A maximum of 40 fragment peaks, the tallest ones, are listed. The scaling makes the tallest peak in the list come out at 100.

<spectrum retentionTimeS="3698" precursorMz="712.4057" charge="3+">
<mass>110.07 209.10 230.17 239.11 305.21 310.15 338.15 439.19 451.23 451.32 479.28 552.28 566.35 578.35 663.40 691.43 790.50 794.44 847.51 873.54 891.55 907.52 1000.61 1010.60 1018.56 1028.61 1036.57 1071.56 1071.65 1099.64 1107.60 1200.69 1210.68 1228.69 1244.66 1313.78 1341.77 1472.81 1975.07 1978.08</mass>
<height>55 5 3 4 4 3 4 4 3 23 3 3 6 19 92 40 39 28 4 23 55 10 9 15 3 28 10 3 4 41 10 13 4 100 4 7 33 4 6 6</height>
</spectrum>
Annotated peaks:
mz,ion
1228.69,b9
663.40,y3
110.07,imm. H
891.55,b6
1099.64,b8
691.43,b4
790.50,b5
1341.77,b10
794.44,y4
1028.61,b7
451.32,y1
873.54,b6-H2O
578.35,b3
1010.60,b7-H2O
1200.69,a9
907.52,y5
1036.57,y6
1107.60,y7
1000.61,a7
1313.78,a10
566.35,y2
209.10,HA internal
439.19,THAE internal
1472.81,b11
1244.66,y8
338.15,HAE internal
1071.65,a8
305.21,tag ion
1210.68,b9-H2O
239.11,TH internal
310.15,THA internal
479.28,b2
451.23,HAEL internal
1018.56,y6-H2O
ID: (+304.21)-SSVLVTHAELMPDK(+304.21)
Conf.: 99%
Formula: C82[13C]14H161N19[15N]4O28S
Bond coverage: 12 of 13
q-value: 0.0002

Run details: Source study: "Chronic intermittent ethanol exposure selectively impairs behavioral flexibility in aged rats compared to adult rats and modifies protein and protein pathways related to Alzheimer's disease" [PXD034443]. Biological source: Rattus norvegicus. The protease used was trypsin. Measured on Q Exactive HF.